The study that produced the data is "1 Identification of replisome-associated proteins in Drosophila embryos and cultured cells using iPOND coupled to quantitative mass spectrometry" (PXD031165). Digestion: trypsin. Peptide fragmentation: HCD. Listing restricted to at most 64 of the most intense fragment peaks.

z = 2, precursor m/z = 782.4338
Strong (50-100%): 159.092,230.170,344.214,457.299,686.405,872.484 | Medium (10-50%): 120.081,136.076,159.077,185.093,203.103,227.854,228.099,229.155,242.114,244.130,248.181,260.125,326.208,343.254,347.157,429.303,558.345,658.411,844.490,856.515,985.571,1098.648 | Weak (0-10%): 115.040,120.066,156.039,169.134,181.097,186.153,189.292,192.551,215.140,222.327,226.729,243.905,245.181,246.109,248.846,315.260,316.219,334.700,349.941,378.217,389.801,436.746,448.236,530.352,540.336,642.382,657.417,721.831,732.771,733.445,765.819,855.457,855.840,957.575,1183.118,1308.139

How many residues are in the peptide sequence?
The peptide is 12 residues long.

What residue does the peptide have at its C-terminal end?
Residue: threonine (T).

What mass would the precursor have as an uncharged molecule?
It is 1562.853 Da, since (m/z − 1.00728) × 2 gives that value.

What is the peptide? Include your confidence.
1. [+229.1629]-INTQWLLTSGTT, probability 99%

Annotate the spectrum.
y1 at 120.066, GT internal at 159.077, Imm-W at 159.092, y2-18 at 203.103, LT internal at 215.140, TSG-18 internal at 228.099, intact tag at 230.170, TSG internal at 246.109, y3-18 at 260.125, a1 at 315.260, b1 at 343.254, y4-18 at 347.157, a2 at 429.303, b2 at 457.299, a3 at 530.352, b3-18 at 540.336, b3 at 558.345, a4 at 658.411, b4 at 686.405, a5 at 844.490, b5-17 at 855.457, b5 at 872.484, a6 at 957.575, b6 at 985.571, b7 at 1098.648